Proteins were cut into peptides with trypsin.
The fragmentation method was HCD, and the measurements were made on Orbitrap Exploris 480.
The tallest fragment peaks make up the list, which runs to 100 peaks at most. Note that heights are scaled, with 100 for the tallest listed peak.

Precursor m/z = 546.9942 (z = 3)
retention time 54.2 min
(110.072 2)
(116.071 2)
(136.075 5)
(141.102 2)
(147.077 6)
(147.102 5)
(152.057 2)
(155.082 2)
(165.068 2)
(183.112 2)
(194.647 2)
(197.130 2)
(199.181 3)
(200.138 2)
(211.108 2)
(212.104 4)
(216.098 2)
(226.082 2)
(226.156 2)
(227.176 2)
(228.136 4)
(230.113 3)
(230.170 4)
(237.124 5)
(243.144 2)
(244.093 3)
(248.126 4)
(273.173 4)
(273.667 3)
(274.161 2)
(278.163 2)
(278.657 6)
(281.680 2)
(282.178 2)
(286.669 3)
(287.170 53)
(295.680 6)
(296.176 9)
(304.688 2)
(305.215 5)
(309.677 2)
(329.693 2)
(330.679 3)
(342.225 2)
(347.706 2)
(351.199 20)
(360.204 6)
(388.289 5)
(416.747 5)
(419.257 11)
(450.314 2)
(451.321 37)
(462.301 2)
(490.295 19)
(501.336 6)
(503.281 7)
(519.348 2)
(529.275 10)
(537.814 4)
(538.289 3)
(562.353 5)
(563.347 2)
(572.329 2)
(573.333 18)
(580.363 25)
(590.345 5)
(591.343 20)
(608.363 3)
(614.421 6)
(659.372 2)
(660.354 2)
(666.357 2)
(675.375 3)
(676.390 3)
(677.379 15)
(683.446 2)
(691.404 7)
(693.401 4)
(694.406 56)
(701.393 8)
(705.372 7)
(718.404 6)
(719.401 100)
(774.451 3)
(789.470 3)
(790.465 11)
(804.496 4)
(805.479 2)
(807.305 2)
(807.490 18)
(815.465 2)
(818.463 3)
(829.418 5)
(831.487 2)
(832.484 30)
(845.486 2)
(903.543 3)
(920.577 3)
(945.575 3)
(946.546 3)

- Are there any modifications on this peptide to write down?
  Yes. The peptide carries the following: a TMTpro tag on the N-terminus and a TMTpro tag on K9.

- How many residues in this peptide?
  Its length is 9 residues.

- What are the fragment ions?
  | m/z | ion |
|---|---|
| 451.321 | y1 |
| 580.363 | y2 |
| 694.406 | y3 |
| 347.706 | y3 2+ |
| 807.490 | y4 |
| 920.577 | y5 |
| 419.257 | b1 |
| 490.295 | b2 |
| 591.343 | b3 |
| 719.401 | b4 |
| 832.484 | b5 |
| 945.575 | b6 |
| 562.353 | y2-H2O |
| 281.680 | y2-H2O 2+ |
| 676.390 | y3-H2O |
| 677.379 | y3-NH3 |
| 789.470 | y4-H2O |
| 790.465 | y4-NH3 |
| 903.543 | y5-NH3 |
| 573.333 | b3-H2O |
| 701.393 | b4-H2O |
| 815.465 | b5-NH3 |
| 462.301 | a2 |
| 563.347 | a3 |
| 691.404 | a4 |
| 804.496 | a5 |
| 199.181 | internal-IL-CO |
| 200.138 | internal-LN-CO |
| 212.104 | internal-TQ-H2O |
| 216.098 | internal-NE-CO |
| 226.082 | internal-NE-H2O |
| 227.176 | internal-IL |
| 228.136 | internal-LN |
| 230.113 | internal-TQ |
| 244.093 | internal-NE |
| 305.215 | intact tag |

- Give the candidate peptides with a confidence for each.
  (tmtpro)-NATQILNEK(tmtpro), very high

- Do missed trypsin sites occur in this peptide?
  None present.

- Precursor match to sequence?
  A theoretical m/z of 546.9939 puts the error at +0.6 ppm.